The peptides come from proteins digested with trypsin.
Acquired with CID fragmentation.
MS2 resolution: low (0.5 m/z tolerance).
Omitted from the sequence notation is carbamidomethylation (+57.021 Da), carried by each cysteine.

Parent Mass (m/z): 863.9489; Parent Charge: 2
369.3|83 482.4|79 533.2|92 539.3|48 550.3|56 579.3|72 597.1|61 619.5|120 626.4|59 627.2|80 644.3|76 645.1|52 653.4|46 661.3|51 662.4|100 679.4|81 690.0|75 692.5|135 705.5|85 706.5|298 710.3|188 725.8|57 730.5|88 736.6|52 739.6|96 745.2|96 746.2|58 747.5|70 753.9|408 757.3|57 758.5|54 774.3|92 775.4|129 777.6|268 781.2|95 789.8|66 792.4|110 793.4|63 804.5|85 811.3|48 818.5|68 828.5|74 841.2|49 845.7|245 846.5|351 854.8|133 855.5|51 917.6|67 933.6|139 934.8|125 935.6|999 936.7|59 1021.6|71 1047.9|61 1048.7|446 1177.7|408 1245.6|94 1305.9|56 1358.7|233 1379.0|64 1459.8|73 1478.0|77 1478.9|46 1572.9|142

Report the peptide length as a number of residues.
Number of residues: 16.

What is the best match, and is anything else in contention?
GYSNQEIASASHITIK[Label:13C(6)15N(2)] - 0.99

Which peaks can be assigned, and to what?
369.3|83 [y3] 482.4|79 [y4] 533.2|92 [b5-NH3] 539.3|48 [?] 550.3|56 [b5] 579.3|72 [?] 597.1|61 [?] 619.5|120 [y5] 626.4|59 [?] 627.2|80 [?] 644.3|76 [?] 645.1|52 [?] 653.4|46 [y12^2+] 661.3|51 [b6-H2O] 662.4|100 [b6-NH3] 679.4|81 [b6] 690.0|75 [?] 692.5|135 [?] 705.5|85 [?] 706.5|298 [y6] 710.3|188 [?] 725.8|57 [?] 730.5|88 [b14^2+] 736.6|52 [?] 739.6|96 [?] 745.2|96 [y14-H2O^2+] 746.2|58 [?] 747.5|70 [?] 753.9|408 [y14^2+] 757.3|57 [?] 758.5|54 [?] 774.3|92 [b7-H2O] 775.4|129 [b7-NH3] 777.6|268 [y7] 781.2|95 [?] 789.8|66 [?] 792.4|110 [b7] 793.4|63 [b7 iso1] 804.5|85 [?] 811.3|48 [?] 818.5|68 [?] 828.5|74 [?] 841.2|49 [?] 845.7|245 [?] 846.5|351 [b8-NH3 or y8-H2O] 854.8|133 [precursor-H2O^2+] 855.5|51 [?] 917.6|67 [y9-H2O] 933.6|139 [?] 934.8|125 [?] 935.6|999 [y9] 936.7|59 [y9 iso1] 1021.6|71 [b10] 1047.9|61 [?] 1048.7|446 [y10] 1177.7|408 [y11] 1245.6|94 [b12] 1305.9|56 [y12] 1358.7|233 [b13] 1379.0|64 [?] 1459.8|73 [b14] 1478.0|77 [?] 1478.9|46 [?] 1572.9|142 [b15]

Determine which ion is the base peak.
What appears at m/z 935.6 is y9, namely the last 9 residues (ASASHITIK), charge 1+.

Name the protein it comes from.
Response regulator protein VraR (vraR, Q7A2Q1), residues 162 to 177.

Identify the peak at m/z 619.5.
m/z 619.5, ion y5, the last 5 residues (HITIK), charge 1+.